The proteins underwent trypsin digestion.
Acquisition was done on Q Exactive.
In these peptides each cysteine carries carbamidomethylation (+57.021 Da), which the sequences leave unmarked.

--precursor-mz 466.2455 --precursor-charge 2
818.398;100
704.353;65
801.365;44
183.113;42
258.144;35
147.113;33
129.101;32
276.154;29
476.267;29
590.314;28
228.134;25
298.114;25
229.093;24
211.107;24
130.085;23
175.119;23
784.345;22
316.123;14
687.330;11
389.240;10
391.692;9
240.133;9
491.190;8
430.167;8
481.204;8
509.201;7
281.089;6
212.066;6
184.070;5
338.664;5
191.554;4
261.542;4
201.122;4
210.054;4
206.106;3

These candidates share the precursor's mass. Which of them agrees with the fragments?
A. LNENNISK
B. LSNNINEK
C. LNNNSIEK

C, which is LNNNSIEK.

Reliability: 99%
Ions assigned: 147.113 = y1+; 276.154 = y2+; 389.240 = y3+; 476.267 = y4+; 590.314 = y5+; 704.353 = y6+; 818.398 = y7+; 228.134 = b2+; 129.101 = y1-H2O+; 130.085 = y1-NH3+; 258.144 = y2-H2O+; 687.330 = y6-NH3+; 801.365 = y7-NH3+; 211.107 = b2-NH3+; 183.113 = int. SI-H2O; 201.122 = int. SI; 229.093 = int. NN; 298.114 = int. NNS-H2O; 316.123 = int. NNS; 430.167 = int. NNNS